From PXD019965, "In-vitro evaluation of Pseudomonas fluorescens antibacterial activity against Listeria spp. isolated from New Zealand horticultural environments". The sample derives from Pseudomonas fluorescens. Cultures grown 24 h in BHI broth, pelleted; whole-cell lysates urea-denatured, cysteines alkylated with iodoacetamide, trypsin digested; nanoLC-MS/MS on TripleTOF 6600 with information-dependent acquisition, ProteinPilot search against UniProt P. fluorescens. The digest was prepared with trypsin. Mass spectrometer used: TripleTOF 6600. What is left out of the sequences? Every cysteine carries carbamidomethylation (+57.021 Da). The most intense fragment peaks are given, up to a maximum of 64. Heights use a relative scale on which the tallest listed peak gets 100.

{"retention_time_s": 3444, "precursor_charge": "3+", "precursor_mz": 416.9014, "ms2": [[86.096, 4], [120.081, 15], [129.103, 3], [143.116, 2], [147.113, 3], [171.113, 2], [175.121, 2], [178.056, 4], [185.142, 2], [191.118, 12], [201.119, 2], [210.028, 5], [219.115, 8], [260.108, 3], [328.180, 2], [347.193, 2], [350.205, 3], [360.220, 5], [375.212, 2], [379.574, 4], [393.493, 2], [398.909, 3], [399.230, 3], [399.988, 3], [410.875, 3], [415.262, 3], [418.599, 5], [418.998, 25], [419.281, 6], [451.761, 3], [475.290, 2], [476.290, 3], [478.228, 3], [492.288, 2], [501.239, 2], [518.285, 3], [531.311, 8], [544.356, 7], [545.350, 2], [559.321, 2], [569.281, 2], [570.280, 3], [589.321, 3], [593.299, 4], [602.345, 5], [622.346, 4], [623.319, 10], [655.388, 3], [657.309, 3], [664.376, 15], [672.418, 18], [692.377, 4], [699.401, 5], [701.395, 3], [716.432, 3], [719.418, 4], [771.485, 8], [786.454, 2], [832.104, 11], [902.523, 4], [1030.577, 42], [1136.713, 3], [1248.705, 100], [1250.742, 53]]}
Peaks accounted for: 175.121 y1+ +R, 544.356 y5+, 672.418 y6+ +Q, 771.485 y7+ +V, 902.523 y8+ +M, 451.761 y8++, 1030.577 y10+ +GA, 589.321 y11++ +F, 219.115 b2+ +AF, 655.388 y6-NH3+, 191.118 a2+, 260.108 int GAM, 86.096 immonium L/I, 120.081 immonium F
Proposed peptide: AFGAMVQAGLKR (prob. 99%)
Formula: C55H93N17O14S
Monoisotopic mass: 1247.6809 Da
Mass error: +1.2 ppm
Explained intensity: 27%
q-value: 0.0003
Source protein: Methyl-accepting chemotaxis protein McpQ (mcpQ_2, A0A5E7R358)
Residues: 122-133
Neutral mass: 1247.682 Da
Residues the ladder does not order: G3-A4, A8-K11